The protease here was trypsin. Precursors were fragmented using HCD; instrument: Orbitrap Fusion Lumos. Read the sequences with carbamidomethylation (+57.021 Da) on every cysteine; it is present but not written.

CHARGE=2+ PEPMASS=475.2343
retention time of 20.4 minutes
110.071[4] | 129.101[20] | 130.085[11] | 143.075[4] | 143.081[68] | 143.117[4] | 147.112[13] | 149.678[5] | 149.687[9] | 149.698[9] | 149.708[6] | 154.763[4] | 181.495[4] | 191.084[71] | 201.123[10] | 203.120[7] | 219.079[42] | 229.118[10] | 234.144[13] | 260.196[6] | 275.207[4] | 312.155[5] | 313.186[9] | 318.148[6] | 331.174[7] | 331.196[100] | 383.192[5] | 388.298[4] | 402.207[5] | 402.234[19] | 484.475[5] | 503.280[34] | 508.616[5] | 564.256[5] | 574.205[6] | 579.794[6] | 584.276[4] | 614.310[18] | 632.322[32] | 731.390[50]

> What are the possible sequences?
SMVETAPSK
Estimated confidence: confident, 99%

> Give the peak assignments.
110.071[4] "unknown" | 129.101[20] "y(1)-18" | 130.085[11] "y(1)-17" | 143.075[4] "unknown" | 143.081[68] "unknown" | 143.117[4] "unknown" | 147.112[13] "y(1)" | 149.678[5] "unknown" | 149.687[9] "unknown" | 149.698[9] "unknown" | 149.708[6] "unknown" | 154.763[4] "unknown" | 181.495[4] "unknown" | 191.084[71] "a(2)" | 201.123[10] "internal-VE-28" | 203.120[7] "unknown" | 219.079[42] "b(2)" | 229.118[10] "internal-VE" | 234.144[13] "y(2)" | 260.196[6] "unknown" | 275.207[4] "unknown" | 312.155[5] "unknown" | 313.186[9] "y(3)-18" | 318.148[6] "b(3)" | 331.174[7] "unknown" | 331.196[100] "y(3)" | 383.192[5] "unknown" | 388.298[4] "unknown" | 402.207[5] "unknown" | 402.234[19] "y(4)" | 484.475[5] "unknown" | 503.280[34] "y(5)" | 508.616[5] "unknown" | 564.256[5] "unknown" | 574.205[6] "unknown" | 579.794[6] "unknown" | 584.276[4] "unknown" | 614.310[18] "y(6)-18" | 632.322[32] "y(6)" | 731.390[50] "y(7)"